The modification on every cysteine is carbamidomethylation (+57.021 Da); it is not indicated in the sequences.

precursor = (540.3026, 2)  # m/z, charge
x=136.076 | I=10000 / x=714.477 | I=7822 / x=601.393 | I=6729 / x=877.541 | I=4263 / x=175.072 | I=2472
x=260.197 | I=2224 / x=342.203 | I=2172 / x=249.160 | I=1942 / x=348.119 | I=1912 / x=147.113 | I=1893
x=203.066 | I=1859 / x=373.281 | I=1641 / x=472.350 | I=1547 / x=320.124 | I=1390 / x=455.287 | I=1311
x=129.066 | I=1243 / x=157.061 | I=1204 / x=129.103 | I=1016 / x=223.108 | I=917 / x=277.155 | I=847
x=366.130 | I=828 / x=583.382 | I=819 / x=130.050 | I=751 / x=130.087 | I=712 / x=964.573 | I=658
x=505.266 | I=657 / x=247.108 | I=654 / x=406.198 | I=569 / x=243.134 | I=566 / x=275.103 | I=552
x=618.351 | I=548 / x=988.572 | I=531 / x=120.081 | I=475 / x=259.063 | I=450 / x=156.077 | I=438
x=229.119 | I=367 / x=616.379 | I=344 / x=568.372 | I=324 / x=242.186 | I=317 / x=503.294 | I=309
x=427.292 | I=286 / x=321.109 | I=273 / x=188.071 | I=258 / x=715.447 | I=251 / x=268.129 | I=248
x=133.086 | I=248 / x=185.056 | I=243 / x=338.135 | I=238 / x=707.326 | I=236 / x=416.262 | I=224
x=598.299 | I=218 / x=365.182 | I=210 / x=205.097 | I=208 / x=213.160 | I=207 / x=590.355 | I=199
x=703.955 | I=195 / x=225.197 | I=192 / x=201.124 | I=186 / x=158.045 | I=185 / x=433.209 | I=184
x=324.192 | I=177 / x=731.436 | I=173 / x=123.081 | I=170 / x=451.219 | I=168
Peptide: DSYRKAIAR (25%) or SIVEDYLLK (10%) or something unlisted (65%)
Identified fragments for the leading candidate:
m/z 136.076: immonium Y
m/z 714.477: y6
m/z 877.541: y7
m/z 175.072: a2
m/z 348.119: b3-H2O
m/z 203.066: b2
m/z 366.130: b3
m/z 964.573: y8
m/z 185.056: b2-H2O
m/z 338.135: a3

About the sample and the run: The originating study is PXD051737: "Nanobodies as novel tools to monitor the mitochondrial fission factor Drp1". Species sampled: Homo sapiens. Nanotrap immunoprecipitation from Triton lysates, short SDS-PAGE, Coomassie, in-gel tryptic digestion; Easy-nLC 1200 C18 60 min gradient, Q Exactive HF positive mode top-7 HCD DDA; MaxQuant label-free quantification. Conditions of this sample: strain: HEK293; material: cell lysate pull-down (bound fraction); extract: nanotrap immunoprecipitation. For digestion, trypsin was used. MS/MS acquired on Q Exactive HF. These are deconvoluted peaks, so an ion of higher charge, the precursor included, can appear at its 1+ m/z.